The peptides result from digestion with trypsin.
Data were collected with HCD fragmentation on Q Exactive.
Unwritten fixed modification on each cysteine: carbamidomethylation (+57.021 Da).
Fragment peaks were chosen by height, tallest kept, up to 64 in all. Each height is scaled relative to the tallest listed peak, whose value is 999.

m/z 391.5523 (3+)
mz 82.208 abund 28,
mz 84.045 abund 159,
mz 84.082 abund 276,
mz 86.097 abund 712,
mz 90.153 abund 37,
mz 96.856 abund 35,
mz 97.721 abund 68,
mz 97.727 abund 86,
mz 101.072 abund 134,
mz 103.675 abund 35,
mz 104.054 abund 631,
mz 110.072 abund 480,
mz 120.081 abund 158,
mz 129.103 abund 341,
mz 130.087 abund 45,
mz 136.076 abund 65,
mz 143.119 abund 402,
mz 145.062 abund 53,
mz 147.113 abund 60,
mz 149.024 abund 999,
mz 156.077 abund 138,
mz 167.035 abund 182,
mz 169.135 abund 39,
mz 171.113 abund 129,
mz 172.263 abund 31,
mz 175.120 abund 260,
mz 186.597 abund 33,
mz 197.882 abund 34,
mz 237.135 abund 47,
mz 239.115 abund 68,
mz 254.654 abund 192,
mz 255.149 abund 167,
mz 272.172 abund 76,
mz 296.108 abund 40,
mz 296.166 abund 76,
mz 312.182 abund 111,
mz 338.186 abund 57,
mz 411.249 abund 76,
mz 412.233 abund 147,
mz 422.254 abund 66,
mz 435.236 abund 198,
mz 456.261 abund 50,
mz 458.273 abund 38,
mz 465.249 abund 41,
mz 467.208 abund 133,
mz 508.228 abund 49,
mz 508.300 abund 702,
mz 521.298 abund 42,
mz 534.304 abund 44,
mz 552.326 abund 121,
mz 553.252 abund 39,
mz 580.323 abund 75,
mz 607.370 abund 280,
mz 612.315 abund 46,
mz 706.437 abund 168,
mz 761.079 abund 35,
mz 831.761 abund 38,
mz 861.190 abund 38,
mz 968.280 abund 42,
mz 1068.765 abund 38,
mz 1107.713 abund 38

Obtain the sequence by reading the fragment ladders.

Precursor record: m/z 391.5523 | charge 3+ | neutral mass 1171.635 Da.

Reading from the C-terminal end, the y series starts at water plus a proton (19.018):
y1 175.120: +156.102 = R
y2 312.182: +137.062 = H
y3 411.249: +99.067 = V
y4 508.300: +97.051 = P
y5 607.370: +99.070 = V
y6 706.437: +99.067 = V
Step from the last y ion to MH+: 466.21 = a gap, left open

Partial sequence: [gap 466.21]VVPVHR.

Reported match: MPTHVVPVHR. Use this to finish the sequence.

466.21 = MPTH (calculated 466.200)
The whole peptide comes to 1171.628 Da, against 1171.635 measured.

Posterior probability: 0.99
Annotation:
| m/z | ion |
|---|---|
| 508.300 | y4 |
| 104.054 | Imm-M |
| 110.072 | Imm-H |
| 607.370 | y5 |
| 175.120 | y1 |
| 435.236 | internal PTHV |
| 254.654 | y4²⁺ |
| 706.437 | y6 |
| 467.208 | b4 |
| 312.182 | y2 |
| 411.249 | y3 |
| 422.254 | y7²⁺ |
| 338.186 | internal THV |
| 534.304 | internal PTHVV |
| 521.298 | y9²⁺ |